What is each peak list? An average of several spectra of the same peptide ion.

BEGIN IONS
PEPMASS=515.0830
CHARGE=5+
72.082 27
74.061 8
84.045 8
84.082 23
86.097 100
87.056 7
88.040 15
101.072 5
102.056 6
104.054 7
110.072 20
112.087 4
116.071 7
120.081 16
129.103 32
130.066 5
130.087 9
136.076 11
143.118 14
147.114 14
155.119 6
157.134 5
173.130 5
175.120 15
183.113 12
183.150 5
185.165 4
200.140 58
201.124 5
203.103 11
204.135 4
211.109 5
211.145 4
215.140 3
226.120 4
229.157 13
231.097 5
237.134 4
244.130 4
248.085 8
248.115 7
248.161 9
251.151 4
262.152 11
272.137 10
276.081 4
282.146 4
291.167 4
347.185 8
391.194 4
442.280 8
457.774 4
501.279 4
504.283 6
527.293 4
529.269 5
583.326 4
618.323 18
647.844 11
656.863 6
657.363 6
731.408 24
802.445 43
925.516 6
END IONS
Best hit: SKQQIGVVGMAVMGRNLALNIESR
Estimated confidence: 0.90
Modified residues: none | Molecular formula: C108H191N35O33S2 | Monoisotopic mass: 2570.3785 Da | Taxon: Escherichia coli
Fragment assignments:
- 72.08: imm(V)
- 84.05: imm(E-H2O)
- 84.08: imm(K-NH3)
- 86.10: imm(L/I)
- 87.06: imm(N)
- 101.07: imm(Q)
- 102.06: imm(E)
- 104.05: imm(M)
- 112.09: imm(R-NH3)
- 175.12: y1
- 244.13: y4-NH3^2
- 262.15: y2
- 391.19: y3
- 504.28: y4
- 618.32: y5
- 731.41: y6
- 802.45: y7

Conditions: The material is from Escherichia coli. Fragmentation = HCD.